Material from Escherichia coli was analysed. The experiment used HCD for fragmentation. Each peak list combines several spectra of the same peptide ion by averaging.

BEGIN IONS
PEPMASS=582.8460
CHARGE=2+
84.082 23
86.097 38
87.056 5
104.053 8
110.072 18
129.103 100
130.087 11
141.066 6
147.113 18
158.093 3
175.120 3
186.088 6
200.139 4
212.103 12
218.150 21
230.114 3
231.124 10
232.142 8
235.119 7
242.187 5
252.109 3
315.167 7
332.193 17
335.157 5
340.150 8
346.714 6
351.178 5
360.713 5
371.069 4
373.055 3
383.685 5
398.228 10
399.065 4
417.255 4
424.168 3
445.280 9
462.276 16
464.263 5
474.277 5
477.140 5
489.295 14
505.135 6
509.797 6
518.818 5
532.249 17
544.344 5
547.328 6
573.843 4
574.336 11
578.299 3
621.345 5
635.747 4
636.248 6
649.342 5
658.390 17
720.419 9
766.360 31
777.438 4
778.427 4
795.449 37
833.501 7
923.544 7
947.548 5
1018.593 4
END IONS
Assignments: 147.113 (y1 +K) | 218.150 (y2 +A) | 332.193 (y3 +N) | 445.280 (y4 +L) | 544.344 (y5 +V) | 658.390 (y6 +N) | 795.449 (y7 +H) | 398.228 (y7(2+)) | 923.544 (y8 +K) | 462.276 (y8(2+)) | 518.818 (y9(2+) +I) | 547.328 (y10(2+) +G) | 621.345 (b6) | 720.419 (b7 +V) | 360.713 (b7(2+)) | 833.501 (b8 +L) | 417.255 (b8(2+)) | 947.548 (b9 +N) | 474.277 (b9(2+)) | 509.797 (b10(2+) +A) | 129.103 (y1-H2O) | 130.087 (y1-NH3) | 200.139 (y2-H2O) | 315.167 (y3-NH3) | 778.427 (y7-NH3) | 489.295 (b5-H2O) | 573.843 (prec-H2O(2+)) | 574.336 (prec-NH3(2+)) | 158.093 (int(NA-CO)) | 186.088 (int(NA)) | 242.187 (int(IK)) | 252.109 (int(HN)) | 351.178 (int(HNV)) | 464.263 (int(HNVL)) | 84.082 (immonium K-NH3) | 86.097 (immonium L/I) | 87.056 (immonium N) | 110.072 (immonium H)
Matches:
* AGIKHNVLNAK: firm
Calculated monoisotopic mass: 1163.6775 Da; Share of listed intensity explained: 73%; Bond coverage: 10 of 10; Residues whose order the peaks leave open: none